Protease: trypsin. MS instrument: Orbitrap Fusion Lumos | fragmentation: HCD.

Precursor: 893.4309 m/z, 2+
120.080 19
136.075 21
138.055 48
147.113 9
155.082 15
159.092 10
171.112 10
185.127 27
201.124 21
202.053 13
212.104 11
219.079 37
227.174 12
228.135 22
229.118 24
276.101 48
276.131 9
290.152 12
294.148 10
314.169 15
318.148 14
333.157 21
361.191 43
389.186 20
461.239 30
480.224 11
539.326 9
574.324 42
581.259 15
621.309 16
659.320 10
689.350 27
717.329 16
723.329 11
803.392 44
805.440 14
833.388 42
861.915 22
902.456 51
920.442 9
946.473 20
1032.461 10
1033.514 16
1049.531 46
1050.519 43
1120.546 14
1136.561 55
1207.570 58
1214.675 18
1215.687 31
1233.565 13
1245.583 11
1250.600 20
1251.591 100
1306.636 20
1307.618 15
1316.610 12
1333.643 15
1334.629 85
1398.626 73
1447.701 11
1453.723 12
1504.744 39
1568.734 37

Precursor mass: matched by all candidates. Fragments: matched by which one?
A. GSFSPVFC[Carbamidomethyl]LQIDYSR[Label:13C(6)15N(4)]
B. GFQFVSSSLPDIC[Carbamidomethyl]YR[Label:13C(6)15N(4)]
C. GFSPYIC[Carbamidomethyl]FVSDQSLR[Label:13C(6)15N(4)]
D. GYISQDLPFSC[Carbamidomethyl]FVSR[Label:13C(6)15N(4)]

Answer: B, GFQFVSSSLPDIC[Carbamidomethyl]YR[Label:13C(6)15N(4)]. Matched b and y fragment ions: 1 for A, 12 for B, 2 for C and 1 for D.

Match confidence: 0.99
Explained peaks:
- immonium F, 120.080
- immonium Y, 136.075
- y1, 185.127
- b3, 333.157
- b4, 480.224
- y4, 621.309
- y6, 833.388
- y7, 946.473
- y8, 1033.514
- b10, 1050.519
- y9, 1120.546
- y10, 1207.570
- y11, 1306.636
- y12, 1453.723